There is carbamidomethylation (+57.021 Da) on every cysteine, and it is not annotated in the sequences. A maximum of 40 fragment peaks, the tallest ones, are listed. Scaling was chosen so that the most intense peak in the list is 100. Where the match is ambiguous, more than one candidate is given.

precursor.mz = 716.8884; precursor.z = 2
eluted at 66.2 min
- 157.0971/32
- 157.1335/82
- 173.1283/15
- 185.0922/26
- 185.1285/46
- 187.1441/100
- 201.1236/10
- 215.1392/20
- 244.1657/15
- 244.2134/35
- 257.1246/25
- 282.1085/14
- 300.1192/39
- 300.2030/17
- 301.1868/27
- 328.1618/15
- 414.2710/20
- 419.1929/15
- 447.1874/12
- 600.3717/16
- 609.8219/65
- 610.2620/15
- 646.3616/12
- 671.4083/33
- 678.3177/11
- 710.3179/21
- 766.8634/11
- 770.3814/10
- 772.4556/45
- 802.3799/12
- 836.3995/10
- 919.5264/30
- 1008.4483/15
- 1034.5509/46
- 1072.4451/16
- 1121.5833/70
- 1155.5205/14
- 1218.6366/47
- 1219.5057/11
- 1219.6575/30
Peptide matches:
- TLPSDFTASVIGPK (confidence 0.99)
Modifications: none; Intensity explained: 59%; Cleavages seen: 10 of 13; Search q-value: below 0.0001; From protein: Alkyl sulfatase, putative (EHI_086530, C4M8Z0); Location: 564-577; Observed mass: 1431.762 Da
Fragment annotation: 157.0971 (PS-CO internal) | 185.0922 (PS internal) | 187.1441 (a2) | 215.1392 (b2) | 244.1657 (y2) | 282.1085 (PSD-H2O internal) | 300.1192 (PSD internal) | 301.1868 (y3) | 414.2710 (y4) | 447.1874 (PSDF internal) | 600.3717 (y6) | 609.8219 (y12++) | 671.4083 (y7) | 772.4556 (y8) | 919.5264 (y9) | 1034.5509 (y10) | 1121.5833 (y11) | 1218.6366 (y12)

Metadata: This one is from Entamoeba histolytica HM-1:IMSS. Experimental condition: strain: HM-1:IMSS; material: trophozoites; genotype: HA-EhRacM overexpression; treatment: DSP crosslinking; medium: BIS medium; extract: anti-HA co-immunoprecipitation eluate. Protease for the digest: trypsin. Recorded on Orbitrap Fusion Lumos.